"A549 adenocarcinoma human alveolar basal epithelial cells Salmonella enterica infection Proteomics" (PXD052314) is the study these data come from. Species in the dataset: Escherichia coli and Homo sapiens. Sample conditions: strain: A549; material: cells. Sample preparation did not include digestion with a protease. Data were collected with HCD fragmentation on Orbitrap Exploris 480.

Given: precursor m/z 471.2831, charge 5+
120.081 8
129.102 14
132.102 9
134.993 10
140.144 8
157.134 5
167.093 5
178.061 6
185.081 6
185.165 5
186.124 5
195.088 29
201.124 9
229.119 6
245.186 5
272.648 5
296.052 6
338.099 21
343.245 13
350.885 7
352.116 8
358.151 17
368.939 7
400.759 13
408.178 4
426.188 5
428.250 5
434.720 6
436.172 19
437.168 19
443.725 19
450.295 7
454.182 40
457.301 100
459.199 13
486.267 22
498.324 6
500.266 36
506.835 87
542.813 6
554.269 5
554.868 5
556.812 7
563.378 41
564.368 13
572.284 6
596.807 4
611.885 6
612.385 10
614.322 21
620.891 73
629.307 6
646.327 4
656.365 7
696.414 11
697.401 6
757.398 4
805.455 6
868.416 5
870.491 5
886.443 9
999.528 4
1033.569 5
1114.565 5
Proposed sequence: GHYTIGKEIIDLVLDRIRKL
Posterior probability: 0.99
Chemical formula: C107H182N30O29; Error: +4.3 ppm; Share of listed intensity explained: 64%; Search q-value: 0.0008; Order taken from the database: G1-H2, R16-K19
Peak labels: 457.301 y7^2+, 506.835 y8^2+, 620.891 y10^2+, 563.378 y9^2+, 500.266 b9^2+, 195.088 b2, 614.322 b11^2+, 443.725 b8^2+, 358.151 b3, 459.199 b4, 343.245 y5^2+, 400.759 y6^2+, 132.102 y1, 201.124 int ID-CO, 886.443 b8, 556.812 b10^2+, 498.324 y8-NH3^2+, 229.119 int ID, 434.720 b8-H2O^2+, 572.284 b5, 611.885 y10-H2O^2+, 629.307 b6, 186.124 int GK, 428.250 int IGKE, 167.093 a2, 554.269 b5-H2O, 554.868 y9-NH3^2+, 999.528 b9, 757.398 b7